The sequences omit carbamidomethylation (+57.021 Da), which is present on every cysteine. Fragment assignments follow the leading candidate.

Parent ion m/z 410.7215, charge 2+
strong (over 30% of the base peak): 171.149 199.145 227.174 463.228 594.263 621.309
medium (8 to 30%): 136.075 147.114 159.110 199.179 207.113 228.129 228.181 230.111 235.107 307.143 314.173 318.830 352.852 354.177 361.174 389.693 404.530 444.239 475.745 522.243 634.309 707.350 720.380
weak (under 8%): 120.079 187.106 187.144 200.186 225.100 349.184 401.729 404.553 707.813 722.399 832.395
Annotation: 349.184 y3 | 463.228 y4 | 594.263 y5 | 707.350 y6 | 354.177 y6++ | 227.174 b2 | 199.179 a2
Assignment: ILMNSSR
Certainty: 0.98
PTMs: none
Bond coverage: 4 of 6
Organism: Homo sapiens
Precursor neutral mass: 819.428 Da
Stretches of unproven order: S5-R7

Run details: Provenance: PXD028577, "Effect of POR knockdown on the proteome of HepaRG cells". Origin (species): Homo sapiens. The sample: strain: HepaRG; material: differentiated HepaRG cells. Digested with trypsin. The instrument in this experiment was 6550 iFunnel Q-TOF LC/MS.